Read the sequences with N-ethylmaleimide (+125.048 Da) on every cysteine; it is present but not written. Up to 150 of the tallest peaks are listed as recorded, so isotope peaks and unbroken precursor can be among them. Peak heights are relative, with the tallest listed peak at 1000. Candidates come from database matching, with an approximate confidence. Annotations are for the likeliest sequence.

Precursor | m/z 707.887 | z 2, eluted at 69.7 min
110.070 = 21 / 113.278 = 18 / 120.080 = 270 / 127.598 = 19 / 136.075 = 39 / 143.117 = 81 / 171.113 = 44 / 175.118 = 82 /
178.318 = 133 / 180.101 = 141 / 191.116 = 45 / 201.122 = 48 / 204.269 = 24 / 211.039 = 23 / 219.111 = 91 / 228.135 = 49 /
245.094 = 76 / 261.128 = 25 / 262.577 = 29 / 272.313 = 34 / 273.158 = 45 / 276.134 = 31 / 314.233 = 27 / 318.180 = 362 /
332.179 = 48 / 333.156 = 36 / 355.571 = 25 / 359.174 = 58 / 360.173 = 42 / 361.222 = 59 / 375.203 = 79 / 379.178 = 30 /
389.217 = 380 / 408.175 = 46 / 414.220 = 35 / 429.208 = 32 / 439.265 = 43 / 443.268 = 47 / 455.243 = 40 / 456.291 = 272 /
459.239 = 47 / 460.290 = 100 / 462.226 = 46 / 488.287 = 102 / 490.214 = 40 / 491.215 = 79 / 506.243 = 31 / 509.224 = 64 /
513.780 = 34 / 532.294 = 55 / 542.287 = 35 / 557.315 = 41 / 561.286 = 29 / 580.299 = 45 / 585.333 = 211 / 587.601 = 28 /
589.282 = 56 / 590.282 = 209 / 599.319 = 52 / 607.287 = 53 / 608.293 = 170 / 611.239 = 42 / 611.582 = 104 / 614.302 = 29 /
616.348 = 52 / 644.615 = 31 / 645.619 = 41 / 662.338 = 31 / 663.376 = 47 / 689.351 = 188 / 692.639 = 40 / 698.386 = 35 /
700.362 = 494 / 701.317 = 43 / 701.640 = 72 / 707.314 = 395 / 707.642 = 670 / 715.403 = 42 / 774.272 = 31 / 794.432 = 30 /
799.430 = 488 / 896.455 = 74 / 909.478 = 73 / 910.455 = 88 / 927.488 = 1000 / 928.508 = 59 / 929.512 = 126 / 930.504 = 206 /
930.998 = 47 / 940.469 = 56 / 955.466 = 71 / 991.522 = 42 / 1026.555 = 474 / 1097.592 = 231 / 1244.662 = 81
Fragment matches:
* 175.12 = y1 +R
* 456.29 = y4 +PAI
* 585.33 = y5 +E
* 700.36 = y6 +D
* 799.43 = y7 +V
* 927.49 = y8 +Q
* 1026.56 = y9 +V
* 513.78 = y9²⁺
* 1097.59 = y10 +A
* 1244.66 = y11 +F
* 171.11 = b2 +GI
* 318.18 = b3 +F
* 389.22 = b4 +A
* 488.29 = b5 +V
* 616.35 = b6 +Q
* 715.40 = b7 +V
* 439.27 = y4-NH3
* 909.48 = y8-H2O
* 910.46 = y8-NH3
* 455.24 = y8-H2O²⁺
* 599.32 = b6-NH3
* 698.39 = b7-NH3
* 143.12 = a2
* 361.22 = a4
* 460.29 = a5
* 191.12 = internal FA-CO
* 219.11 = internal FA
* 228.14 = internal VQ
* 120.08 = imm. F
What it could be:
  GIFAVQVDEPAIR (prob. 99%)
Modified residues: none
Chemical formula: C64H103N17O19
Calculated mass: 1413.7616 Da
Explained intensity: 53%
Cleavages seen: 9 of 12
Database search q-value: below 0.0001

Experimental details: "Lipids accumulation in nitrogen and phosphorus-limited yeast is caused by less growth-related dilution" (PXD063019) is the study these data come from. Species in the dataset: Yarrowia lipolytica and Rhodotorula toruloides. The sample: strain: IFO0880; material: cells; method: label-free data-dependent acquisition, Orbitrap Fusion Lumos. The sample was digested using trypsin. These are HCD spectra.